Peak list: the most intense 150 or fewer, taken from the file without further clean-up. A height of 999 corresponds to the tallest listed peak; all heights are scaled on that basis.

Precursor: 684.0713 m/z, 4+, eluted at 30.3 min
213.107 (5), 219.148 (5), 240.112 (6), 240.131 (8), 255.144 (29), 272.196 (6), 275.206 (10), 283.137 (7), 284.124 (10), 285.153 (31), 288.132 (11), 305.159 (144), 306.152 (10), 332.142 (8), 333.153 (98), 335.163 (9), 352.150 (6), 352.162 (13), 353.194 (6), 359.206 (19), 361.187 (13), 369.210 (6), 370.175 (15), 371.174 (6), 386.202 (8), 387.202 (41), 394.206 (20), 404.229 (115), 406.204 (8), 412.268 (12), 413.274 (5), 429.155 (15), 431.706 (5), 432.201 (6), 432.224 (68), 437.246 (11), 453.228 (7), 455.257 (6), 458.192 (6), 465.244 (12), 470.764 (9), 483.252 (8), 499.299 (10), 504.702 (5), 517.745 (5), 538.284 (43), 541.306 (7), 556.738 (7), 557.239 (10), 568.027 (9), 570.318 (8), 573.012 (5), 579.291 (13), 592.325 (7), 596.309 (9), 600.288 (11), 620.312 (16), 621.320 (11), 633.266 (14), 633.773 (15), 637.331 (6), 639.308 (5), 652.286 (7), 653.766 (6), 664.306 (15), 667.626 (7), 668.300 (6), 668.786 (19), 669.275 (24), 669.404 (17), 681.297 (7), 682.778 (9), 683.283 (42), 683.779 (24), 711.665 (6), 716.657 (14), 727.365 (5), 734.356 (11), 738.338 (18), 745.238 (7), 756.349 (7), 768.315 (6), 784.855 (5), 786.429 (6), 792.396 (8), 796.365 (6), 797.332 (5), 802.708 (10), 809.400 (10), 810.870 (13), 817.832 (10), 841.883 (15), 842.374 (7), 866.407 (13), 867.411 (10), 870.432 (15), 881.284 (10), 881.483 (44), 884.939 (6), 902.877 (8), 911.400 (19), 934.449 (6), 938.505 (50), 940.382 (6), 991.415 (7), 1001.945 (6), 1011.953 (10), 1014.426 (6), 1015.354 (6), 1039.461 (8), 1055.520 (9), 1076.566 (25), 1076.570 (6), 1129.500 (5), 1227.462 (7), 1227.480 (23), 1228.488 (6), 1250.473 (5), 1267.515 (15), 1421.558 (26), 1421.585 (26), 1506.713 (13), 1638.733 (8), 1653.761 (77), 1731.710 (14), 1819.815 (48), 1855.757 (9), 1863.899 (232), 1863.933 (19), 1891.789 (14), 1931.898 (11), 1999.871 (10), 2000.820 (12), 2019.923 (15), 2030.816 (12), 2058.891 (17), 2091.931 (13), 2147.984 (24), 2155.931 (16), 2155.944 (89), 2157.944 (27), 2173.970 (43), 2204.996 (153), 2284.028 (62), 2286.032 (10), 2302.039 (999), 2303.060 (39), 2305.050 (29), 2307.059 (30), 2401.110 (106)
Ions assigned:
ion	m/z
y2 +KK	275.21
y3 +H	412.27
y4 +S	499.30
y6 +VA	669.40
y8 +PD	881.48
y9 +G	938.51
y10²⁺ +H	538.28
y12²⁺ +SD	639.31
y14²⁺ +C[Carbamidomethyl]M	784.86
y15²⁺ +N	841.88
y16 +H	1819.82
y18 +SL	2019.92
y20 +GA	2147.98
y20³⁺	716.66
y21 +G	2205.00
y22 +P	2302.04
y23 +V	2401.11
b4	333.15
b5 +V	432.22
y18-NH3²⁺	1001.95
y22-H2O	2284.03
a4	305.16
a5	404.23
internal SHK	353.19
internal GGFV	361.19
internal PGGAS	370.18
internal PGGASL	483.25
y3 13C	413.27
y22 13C	2303.06
Possible sequences:
  AGGFVPGGASLHNC[Carbamidomethyl]MSDHGPDVASHKK, probability 99%
Molecular formula: C115H177N37O37S2 | Mass error: +0.5 ppm | Cleavages seen: 16 of 26 | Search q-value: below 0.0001 | Taxon: Caulobacter vibrioides | Order not shown by the fragments: A1-F4, G8-A9, S10-L11, C14-M15, S16-D17, P20-D21, V22-A23

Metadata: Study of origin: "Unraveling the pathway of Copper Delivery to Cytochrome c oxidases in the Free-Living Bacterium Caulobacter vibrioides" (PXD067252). The origin of the sample is Caulobacter vibrioides NA1000. Sample conditions: strain: NA1000; material: whole cells. Digested with trypsin. Run on timsTOF Pro.